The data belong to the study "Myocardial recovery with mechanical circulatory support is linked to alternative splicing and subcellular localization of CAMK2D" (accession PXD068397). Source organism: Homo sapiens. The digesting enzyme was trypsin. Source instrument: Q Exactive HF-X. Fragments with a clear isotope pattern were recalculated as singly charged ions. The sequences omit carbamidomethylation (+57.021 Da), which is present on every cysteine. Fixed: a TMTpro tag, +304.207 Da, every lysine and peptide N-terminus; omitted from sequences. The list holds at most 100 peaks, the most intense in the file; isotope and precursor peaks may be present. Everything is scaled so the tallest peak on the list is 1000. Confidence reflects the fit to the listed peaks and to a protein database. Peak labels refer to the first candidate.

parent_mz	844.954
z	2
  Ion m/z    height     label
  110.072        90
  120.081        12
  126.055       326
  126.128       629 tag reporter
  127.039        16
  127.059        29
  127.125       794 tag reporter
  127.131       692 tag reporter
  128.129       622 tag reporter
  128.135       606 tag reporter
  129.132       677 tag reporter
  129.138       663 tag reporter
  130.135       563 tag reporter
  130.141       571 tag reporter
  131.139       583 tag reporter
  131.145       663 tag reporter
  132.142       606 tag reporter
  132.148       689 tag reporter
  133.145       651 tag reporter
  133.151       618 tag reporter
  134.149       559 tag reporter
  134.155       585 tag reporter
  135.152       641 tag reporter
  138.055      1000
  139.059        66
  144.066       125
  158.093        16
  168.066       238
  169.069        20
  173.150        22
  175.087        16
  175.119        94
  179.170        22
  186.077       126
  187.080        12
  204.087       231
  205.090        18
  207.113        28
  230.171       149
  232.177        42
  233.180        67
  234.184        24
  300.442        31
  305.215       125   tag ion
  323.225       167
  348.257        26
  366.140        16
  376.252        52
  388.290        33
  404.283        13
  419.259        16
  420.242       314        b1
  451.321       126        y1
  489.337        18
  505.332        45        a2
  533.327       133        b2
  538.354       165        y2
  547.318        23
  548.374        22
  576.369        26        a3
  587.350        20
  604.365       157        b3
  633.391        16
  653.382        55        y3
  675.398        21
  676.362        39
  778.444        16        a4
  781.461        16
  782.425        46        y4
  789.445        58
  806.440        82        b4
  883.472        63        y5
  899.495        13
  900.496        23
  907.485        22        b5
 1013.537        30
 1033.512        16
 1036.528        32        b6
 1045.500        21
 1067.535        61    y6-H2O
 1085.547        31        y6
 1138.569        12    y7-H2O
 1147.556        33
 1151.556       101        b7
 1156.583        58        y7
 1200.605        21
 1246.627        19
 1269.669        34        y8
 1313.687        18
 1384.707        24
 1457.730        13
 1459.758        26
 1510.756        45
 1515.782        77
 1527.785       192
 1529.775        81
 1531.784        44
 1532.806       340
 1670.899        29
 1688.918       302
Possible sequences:
* DIAW[+15.9949]TEDSK (confidence 90%)
Modifications: oxidation on W4 | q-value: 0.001 | Protein's organism: Homo sapiens | Observed mass: 1687.893 Da